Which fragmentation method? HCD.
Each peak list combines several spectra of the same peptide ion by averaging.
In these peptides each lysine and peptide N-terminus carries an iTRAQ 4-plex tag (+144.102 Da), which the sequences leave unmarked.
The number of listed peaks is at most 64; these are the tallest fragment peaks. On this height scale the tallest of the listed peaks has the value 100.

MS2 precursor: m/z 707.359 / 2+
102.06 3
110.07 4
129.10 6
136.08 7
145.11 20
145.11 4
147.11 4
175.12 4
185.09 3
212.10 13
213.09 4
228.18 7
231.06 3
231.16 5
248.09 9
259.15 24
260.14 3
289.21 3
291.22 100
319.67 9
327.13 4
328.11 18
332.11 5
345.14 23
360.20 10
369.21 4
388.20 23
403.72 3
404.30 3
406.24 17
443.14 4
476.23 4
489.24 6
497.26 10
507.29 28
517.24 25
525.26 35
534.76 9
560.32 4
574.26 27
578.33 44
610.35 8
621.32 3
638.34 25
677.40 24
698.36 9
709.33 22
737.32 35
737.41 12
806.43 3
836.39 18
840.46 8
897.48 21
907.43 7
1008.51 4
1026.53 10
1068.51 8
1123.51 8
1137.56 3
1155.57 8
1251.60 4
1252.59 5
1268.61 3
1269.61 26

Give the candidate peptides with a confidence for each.
NEEGYVATDK
Reliability: secure, 99%
Competing matches: none

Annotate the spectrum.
[(291.22, "y_1"), (406.24, "y_2"), (507.29, "y_3"), (578.33, "y_4"), (677.40, "y_5"), (840.46, "y_6"), (897.48, "y_7"), (1026.53, "y_8"), (1155.57, "y_9"), (259.15, "b_1"), (388.20, "b_2"), (517.24, "b_3"), (574.26, "b_4"), (737.32, "b_5"), (836.39, "b_6"), (907.43, "b_7"), (1123.51, "b_9"), (560.32, "y_4-H2O"), (1137.56, "y_9-H2O"), (231.16, "a_1"), (360.20, "a_2"), (489.24, "a_3"), (709.33, "a_5"), (698.36, "precursor-H2O(2+)"), (102.06, "imm(E)"), (136.08, "imm(Y)"), (145.11, "cleaved tag")]

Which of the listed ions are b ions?
b1, b2, b3, b4, b5, b6, b7 and b9.